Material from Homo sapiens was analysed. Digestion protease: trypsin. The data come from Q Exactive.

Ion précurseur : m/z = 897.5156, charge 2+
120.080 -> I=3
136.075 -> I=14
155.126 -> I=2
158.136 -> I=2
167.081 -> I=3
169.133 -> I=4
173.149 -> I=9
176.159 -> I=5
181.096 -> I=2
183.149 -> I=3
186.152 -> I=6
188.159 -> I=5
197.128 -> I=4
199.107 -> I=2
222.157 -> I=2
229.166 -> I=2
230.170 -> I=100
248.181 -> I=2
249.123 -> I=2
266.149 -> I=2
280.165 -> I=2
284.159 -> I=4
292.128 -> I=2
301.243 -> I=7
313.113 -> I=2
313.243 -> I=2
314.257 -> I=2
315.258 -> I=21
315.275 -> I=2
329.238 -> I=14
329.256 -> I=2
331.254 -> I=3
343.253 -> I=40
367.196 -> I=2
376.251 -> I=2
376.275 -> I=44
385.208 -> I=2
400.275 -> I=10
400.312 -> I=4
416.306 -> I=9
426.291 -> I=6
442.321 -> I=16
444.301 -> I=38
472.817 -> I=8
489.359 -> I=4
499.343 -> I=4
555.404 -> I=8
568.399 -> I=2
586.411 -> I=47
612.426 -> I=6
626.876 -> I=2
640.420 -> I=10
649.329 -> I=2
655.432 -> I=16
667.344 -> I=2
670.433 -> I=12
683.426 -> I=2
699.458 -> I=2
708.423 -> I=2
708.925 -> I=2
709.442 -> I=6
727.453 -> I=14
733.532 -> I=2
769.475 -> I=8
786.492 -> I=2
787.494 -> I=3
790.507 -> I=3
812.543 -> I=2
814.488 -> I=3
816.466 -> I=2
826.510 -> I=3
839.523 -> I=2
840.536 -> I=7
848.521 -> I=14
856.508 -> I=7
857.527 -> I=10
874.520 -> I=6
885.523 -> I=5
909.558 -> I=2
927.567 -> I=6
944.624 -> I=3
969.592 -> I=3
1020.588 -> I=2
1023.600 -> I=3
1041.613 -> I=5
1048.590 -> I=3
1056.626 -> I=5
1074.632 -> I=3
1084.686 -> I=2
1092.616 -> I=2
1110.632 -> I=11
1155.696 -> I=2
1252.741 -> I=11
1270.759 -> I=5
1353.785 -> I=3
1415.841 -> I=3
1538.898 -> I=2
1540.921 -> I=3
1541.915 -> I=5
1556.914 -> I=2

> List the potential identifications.
[TMT6plex]-LTPVSLSNS[Phospho]PIK[TMT6plex]
Estimated confidence: almost certain, 99%
Other possibilities: none close

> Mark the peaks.
169.133 internal PV-CO
181.096 internal TP-H2O
197.128 internal PV
199.107 internal TP
230.170 intact tag
266.149 internal PVS-H2O
284.159 internal PVS
315.258 a1
343.253 b1
376.275 y1
385.208 internal TPVS
416.306 a2
426.291 b2-H2O
444.301 b2
489.359 y2
568.399 y3-H2O
586.411 y3
612.426 a4
626.876 y10-H3PO4++
640.420 b4
655.432 y4-H3PO4
667.344 y10-NH3++
699.458 a5
709.442 b5-H2O
727.453 b5
769.475 y5-H3PO4
812.543 a6
840.536 b6
848.521 parent-H3PO4++
856.508 y6-H3PO4
909.558 b7-H2O
927.567 b7
969.592 y7-H3PO4
1023.600 b8-H2O
1041.613 b8
1056.626 y8-H3PO4
1110.632 b9-H3PO4
1155.696 y9-H3PO4
1252.741 y10-H3PO4
1353.785 y11-H3PO4

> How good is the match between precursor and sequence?
Calculated m/z 897.5126 implies an error of +3.4 ppm.

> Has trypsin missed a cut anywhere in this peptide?
Count: 0.

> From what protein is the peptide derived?
Transcriptional regulator ATRX (ATRX, P46100), residues 590 to 601.

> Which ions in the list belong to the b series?
b1, b2, b4, b5, b6, b7 and b8.